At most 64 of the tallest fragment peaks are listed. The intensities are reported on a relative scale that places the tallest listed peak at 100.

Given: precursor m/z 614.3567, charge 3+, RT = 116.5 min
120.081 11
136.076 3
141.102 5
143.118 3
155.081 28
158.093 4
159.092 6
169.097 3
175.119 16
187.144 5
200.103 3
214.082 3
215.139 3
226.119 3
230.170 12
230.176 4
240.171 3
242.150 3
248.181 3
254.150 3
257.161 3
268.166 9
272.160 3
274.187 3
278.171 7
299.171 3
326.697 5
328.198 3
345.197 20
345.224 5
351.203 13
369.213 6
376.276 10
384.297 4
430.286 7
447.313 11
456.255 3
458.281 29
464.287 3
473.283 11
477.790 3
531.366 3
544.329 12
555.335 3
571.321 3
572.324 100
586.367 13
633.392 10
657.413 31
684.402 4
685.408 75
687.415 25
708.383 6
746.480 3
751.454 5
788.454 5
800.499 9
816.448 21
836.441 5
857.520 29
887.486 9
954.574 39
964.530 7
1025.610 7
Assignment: [+229.1629]-DLNLMAPGLTIQAVR (99%)
Modifications: a TMT 6/10/11-plex tag on the N-terminus | Molecular formula: C78[13C]4H142N21[15N]O23S | Calculated monoisotopic mass: 1840.0443 Da | Precursor mass error: +2.1 ppm | Intensity explained: 81% | Bonds covered: 14 of 14 | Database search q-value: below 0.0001 | Protein match: Erlin-1 (ERLIN1, O75477) | Residues: 157-171 | Species: Homo sapiens
Peak identities: AP-CO internal at 141.102, PG internal at 155.081, y1-NH3 at 158.093, AP internal at 169.097, y1 at 175.119, LT-CO internal at 187.144, QA internal at 200.103, LT internal at 215.139, APG internal at 226.119, cleaved tag at 230.170, IQ internal at 242.150, GLT-H2O internal at 254.150, y2-NH3 at 257.161, PGL internal at 268.166, GLT internal at 272.160, y2 at 274.187, QAV internal at 299.171, y3-NH3 at 328.198, b1 at 345.197, y3 at 345.224, PGLT internal at 369.213, a2 at 430.286, y4-NH3 at 456.255, b2 at 458.281, y4 at 473.283, y9++ at 477.790, a3 at 544.329, b3 at 572.324, y5 at 586.367, a4 at 657.413, b4 at 685.408, y6 at 687.415, a5 at 788.454, y7 at 800.499, b5 at 816.448, y8 at 857.520, b6 at 887.486, y9 at 954.574, y10 at 1025.610
Apparently also in the isolation window: [+229.1629]-DLPPVSGSIIWAK[+229.1629] (3+, m/z 614.37): y1 at 376.276, y2 at 447.313, b3 at 555.335, y3 at 633.392, y4 at 746.480, b5 at 751.454

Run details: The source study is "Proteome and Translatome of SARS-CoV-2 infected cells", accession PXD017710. Species sampled: Homo sapiens. The sample: run type: fraction series; material: cells; fraction: 6. Peptides were generated by digestion with trypsin. MS2 spectra: HCD, acquired on Q Exactive HF.